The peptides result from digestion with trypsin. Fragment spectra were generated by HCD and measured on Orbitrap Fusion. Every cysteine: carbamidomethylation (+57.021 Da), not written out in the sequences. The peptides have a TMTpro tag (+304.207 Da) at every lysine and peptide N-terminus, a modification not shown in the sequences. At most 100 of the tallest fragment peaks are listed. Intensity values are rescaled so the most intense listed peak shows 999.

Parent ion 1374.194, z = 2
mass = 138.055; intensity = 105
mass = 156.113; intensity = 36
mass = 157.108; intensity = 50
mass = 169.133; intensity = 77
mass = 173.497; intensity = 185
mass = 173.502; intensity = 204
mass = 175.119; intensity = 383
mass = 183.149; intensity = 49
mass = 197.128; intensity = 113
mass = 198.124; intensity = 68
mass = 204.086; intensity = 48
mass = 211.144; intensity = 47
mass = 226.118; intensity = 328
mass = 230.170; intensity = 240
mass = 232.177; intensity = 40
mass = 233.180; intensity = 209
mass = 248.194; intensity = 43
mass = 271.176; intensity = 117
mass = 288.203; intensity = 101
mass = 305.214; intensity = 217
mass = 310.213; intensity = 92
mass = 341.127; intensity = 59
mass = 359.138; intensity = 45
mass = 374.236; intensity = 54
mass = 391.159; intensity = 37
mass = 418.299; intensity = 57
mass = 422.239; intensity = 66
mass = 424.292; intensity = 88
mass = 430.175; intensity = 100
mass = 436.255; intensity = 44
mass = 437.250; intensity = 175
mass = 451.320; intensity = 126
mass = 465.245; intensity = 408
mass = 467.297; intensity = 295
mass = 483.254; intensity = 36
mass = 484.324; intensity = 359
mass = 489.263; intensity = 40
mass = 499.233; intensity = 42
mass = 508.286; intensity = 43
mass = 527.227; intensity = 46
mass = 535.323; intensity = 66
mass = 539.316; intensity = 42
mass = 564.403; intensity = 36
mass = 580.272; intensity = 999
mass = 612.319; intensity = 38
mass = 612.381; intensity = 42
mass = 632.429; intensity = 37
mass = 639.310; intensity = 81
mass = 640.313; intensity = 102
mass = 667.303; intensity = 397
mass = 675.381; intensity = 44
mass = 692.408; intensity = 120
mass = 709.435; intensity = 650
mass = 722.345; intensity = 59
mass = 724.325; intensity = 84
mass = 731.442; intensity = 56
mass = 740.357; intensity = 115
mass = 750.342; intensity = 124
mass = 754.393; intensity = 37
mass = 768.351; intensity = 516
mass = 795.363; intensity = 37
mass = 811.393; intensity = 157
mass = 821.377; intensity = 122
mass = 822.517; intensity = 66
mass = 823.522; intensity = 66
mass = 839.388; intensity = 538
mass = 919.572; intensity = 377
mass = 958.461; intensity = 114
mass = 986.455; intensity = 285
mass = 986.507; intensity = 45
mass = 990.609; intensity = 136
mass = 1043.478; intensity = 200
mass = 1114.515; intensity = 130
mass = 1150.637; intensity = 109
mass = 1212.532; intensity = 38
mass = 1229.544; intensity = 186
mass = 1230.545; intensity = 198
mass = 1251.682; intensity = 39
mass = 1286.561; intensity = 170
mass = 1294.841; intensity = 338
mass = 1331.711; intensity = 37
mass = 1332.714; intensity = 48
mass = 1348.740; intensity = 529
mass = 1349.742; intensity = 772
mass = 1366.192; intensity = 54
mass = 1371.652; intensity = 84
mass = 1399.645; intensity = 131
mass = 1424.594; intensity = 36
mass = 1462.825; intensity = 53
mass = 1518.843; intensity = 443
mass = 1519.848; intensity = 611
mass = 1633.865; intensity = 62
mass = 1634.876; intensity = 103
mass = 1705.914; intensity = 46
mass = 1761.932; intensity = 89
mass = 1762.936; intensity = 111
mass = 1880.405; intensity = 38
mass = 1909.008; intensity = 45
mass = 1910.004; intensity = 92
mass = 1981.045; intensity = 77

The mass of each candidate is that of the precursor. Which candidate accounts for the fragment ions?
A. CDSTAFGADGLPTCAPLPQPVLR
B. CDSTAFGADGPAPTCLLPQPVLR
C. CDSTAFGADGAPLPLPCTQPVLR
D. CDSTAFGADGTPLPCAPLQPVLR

Option A: CDSTAFGADGLPTCAPLPQPVLR. Series b and y, matched ions: 26 for A, 20 for B, 18 for C and 20 for D.

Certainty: near certain, 99%
Fragment annotation:
| m/z | ion |
|---|---|
| 580.272 | b(2) |
| 1349.742 | y(12) 13C |
| 709.435 | y(6) |
| 1519.848 | y(14) 13C |
| 839.388 | b(5) |
| 1348.740 | y(12) |
| 768.351 | b(4) |
| 1518.843 | y(14) |
| 465.245 | b(1) |
| 667.303 | b(3) |
| 175.119 | y(1) |
| 919.572 | y(8) |
| 484.324 | y(4) |
| 226.118 | int. PQ |
| 467.297 | y(4)-NH3 |
| 986.455 | b(6) |
| 305.214 | cleaved tag |
| 1043.478 | b(7) |
| 1230.545 | b(9) 13C |
| 1229.544 | b(9) |
| 437.250 | a(1) |
| 1286.561 | b(10) |
| 811.393 | a(5) |
| 990.609 | y(9) |
| 1399.645 | b(11) |
| 1114.515 | b(8) |
| 750.342 | b(4)-H2O |
| 821.377 | b(5)-H2O |
| 692.408 | y(6)-NH3 |
| 271.176 | y(2)-NH3 |
| 740.357 | a(4) |
| 958.461 | a(6) |
| 197.128 | int. PV |
| 1762.936 | y(17) 13C |
| 1150.637 | y(10) |
| 1634.876 | y(15) 13C |
| 640.313 | int. PTCAPL |
| 288.203 | y(2) |
| 430.175 | int. PTCA |
| 310.213 | int. PVL |
| 1910.004 | y(18) 13C |
| 1761.932 | y(17) |
| 1371.652 | a(11) |
| 639.310 | a(3) |
| 169.133 | int. PV-CO |
| 198.124 | int. PQ-CO |
| 823.522 | y(7) 13C |
| 822.517 | y(7) |
| 422.239 | int. PQPV |
| 535.323 | int. PQPVL |
| 1633.865 | y(15) |
| 341.127 | int. PTC-H2O |
| 157.108 | y(1)-H2O |
| 183.149 | int. LP-CO |
| 1332.714 | y(12)-NH3 13C |
| 211.144 | int. LP |
| 527.227 | int. PTCAP |
| 1909.008 | y(18) |
| 359.138 | int. PTC |
| 436.255 | int. PLPQ |
| 612.381 | y(5) |
| 1251.682 | y(11) |
| 391.159 | int. FGAD |
| 1331.711 | y(12)-NH3 |